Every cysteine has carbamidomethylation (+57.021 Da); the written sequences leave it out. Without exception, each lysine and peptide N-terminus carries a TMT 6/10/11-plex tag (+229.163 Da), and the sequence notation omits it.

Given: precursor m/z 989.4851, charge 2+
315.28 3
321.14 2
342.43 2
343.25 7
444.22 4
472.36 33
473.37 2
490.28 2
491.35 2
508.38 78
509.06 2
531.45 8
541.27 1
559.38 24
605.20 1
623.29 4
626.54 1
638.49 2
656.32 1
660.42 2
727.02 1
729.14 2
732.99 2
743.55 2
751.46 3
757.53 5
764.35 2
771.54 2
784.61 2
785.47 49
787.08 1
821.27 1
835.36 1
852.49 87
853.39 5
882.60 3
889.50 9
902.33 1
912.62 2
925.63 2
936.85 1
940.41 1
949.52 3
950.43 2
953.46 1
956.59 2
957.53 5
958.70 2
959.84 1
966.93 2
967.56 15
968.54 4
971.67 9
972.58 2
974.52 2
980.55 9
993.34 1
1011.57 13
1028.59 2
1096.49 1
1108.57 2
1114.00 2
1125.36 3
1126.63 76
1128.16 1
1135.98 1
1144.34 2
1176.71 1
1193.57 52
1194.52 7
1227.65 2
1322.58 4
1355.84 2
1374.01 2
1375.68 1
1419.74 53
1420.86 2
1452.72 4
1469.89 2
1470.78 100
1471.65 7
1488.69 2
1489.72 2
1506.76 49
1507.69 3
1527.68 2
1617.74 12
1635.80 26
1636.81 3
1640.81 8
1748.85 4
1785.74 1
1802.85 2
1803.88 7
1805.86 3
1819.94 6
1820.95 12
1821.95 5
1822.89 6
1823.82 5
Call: IESPEPEDTQDGLYR
Reliability: very high
Close rivals: nothing close
Modifications: only the fixed ones | Monoisotopic mass: 1976.9530 Da | Error: +1.3 ppm | Explained intensity: 84% | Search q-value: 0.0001 | Source protein: Membrane-associated phosphatidylinositol transfer protein 2 (PITPNM2, Q9BZ72) | Residues: 375-389 | Taxon: Homo sapiens | Measured neutral mass: 1976.956 Da
Ion assignments: 315.28 is a1 | 343.25 is b1 | 444.22 is a2 | 472.36 is b2 | 473.37 is b2 13C | 508.38 is y4 | 531.45 is a3 | 559.38 is b3 | 623.29 is y5 | 638.49 is b4-18 | 751.46 is y6 | 757.53 is a5 | 785.47 is b5 | 852.49 is y7 | 853.39 is y7 13C | 882.60 is b6 | 949.52 is y8-18 | 967.56 is y8 | 968.54 is y8 13C | 980.55 is parent-18^2 | 1011.57 is b7 | 1108.57 is b8-18 | 1126.63 is b8 | 1193.57 is y10 | 1194.52 is y10 13C | 1227.65 is b9 | 1322.58 is y11 | 1355.84 is b10 | 1419.74 is y12 | 1420.86 is y12 13C | 1452.72 is b11-18 | 1470.78 is b11 | 1471.65 is b11 13C | 1488.69 is y13-18 | 1506.76 is y13 | 1507.69 is y13 13C | 1617.74 is y14-18 | 1635.80 is y14 | 1636.81 is y14 13C | 1640.81 is b13 | 1803.88 is b14

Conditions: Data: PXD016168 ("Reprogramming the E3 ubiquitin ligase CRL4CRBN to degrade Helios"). The sample under study is from Homo sapiens. Sample conditions: run type: fraction series; strain: Jurkat; material: cells; health: T-cell acute lymphoblastic leukemia cell line; time: 4 hours; tmt channels: vehicle (DMSO) x3, ALV1 1 µM, ALV2 1 µM; fraction: 11. Protein cleavage by trypsin. These are CID spectra acquired on Orbitrap Fusion Lumos. Fragment tolerance: 0.5 m/z.